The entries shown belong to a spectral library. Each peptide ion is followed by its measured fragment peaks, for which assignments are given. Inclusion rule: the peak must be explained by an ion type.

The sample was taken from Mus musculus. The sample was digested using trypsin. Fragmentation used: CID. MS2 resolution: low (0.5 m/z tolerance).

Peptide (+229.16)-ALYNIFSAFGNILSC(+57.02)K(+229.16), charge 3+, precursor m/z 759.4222
376.2|12.3(y1+) 377.2|2.9(y1+ isotope) 536.2|15.2(y2+) 537.1|4.7(y2+ isotope) 546.4|11.9(b8-H2O++) 555.2|2.6(b8++) 584.5|2.8(y8++) 623.2|25.0(y3+)
624.3|6.8(y3+ isotope) 629.0|10.3(b9++) 657.4|6.8(b10++) 714.6|4.7(b11++) 736.2|29.6(y4+) 737.2|11.7(y4+ isotope) 753.6|3.0(precursor-H2O+++) 771.2|100.0(b12++)
804.3|3.6(b5+) 827.7|50.8(b13++) 861.9|2.9(b14-H2O++) 871.2|25.9(b14++) 942.4|13.1(b15-H2O++ or b15-NH3++) 951.6|7.5(b6+)
Est. probability: 0.99

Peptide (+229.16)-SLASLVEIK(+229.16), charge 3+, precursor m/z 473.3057
309.8|12.1(y3++) 359.2|9.3(y4++ or y1-NH3+) 376.2|84.8(y1+) 377.2|8.9(y1+ isotope) 400.9|75.8(b6++) 415.9|2.1(y5++) 430.3|16.1(b2+) 459.2|14.6(y6++)
465.3|77.6(b7++) 467.2|12.4(precursor-H2O+++) 489.3|34.5(y2+) 490.4|4.5(y2+ isotope) 521.9|100.0(b8++) 618.3|26.0(y3+) 619.4|4.7(y3+ isotope) 701.2|12.8(b5+)
702.2|3.5(b5+ isotope) 800.3|9.6(b6+) 801.3|2.4(b6+ isotope) 929.3|8.7(b7+) 930.4|2.7(b7+ isotope)
Est. probability: 0.99

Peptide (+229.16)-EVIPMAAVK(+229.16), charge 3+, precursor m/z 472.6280
273.6|2.4(y3++) 309.2|5.4(y4++) 334.7|3.9(b4++) 376.2|56.9(y1+) 377.2|6.4(y1+ isotope) 400.2|5.0(b5++) 423.1|6.7(y6++) 435.8|100.0(b6++)
466.5|11.9(precursor-H2O+++) 475.2|6.7(y2+) 520.8|95.6(b8++) 546.2|11.1(y3+) 547.1|1.4(y3+ isotope) 571.2|6.9(b3+) 572.2|1.6(b3+ isotope) 617.1|2.1(y4+)
799.1|4.3(b5+) 800.3|1.5(b5+ isotope) 870.4|4.8(b6+) 941.2|2.4(b7+) 942.3|1.1(b7+ isotope)
Est. probability: 0.99

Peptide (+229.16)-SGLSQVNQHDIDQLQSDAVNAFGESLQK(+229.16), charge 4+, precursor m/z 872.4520
376.2|34.8(y1+) 377.2|11.1(y1+ isotope) 486.2|10.6(y2-H2O+) 504.2|100.0(y2+) 505.1|20.2(y2+ isotope) 519.2|12.9(y7++) 617.3|21.6(y3+) 618.2|9.4(y3+ isotope)
704.2|28.4(y4+) 762.4|7.8(b12++) 826.7|36.0(b13++) 833.2|8.2(y5+) 883.0|25.6(b14++) 890.2|31.1(y6+) 891.3|15.4(y6+ isotope) 947.1|69.0(b15++)
1019.4|11.1(y7-H2O+) 1037.3|25.4(y7+) 1048.2|21.2(b17++) 1132.7|36.3(b19++) 1190.2|24.1(b20++) 1226.1|42.8(b21++) 1299.5|52.0(b22++)
Est. probability: 0.99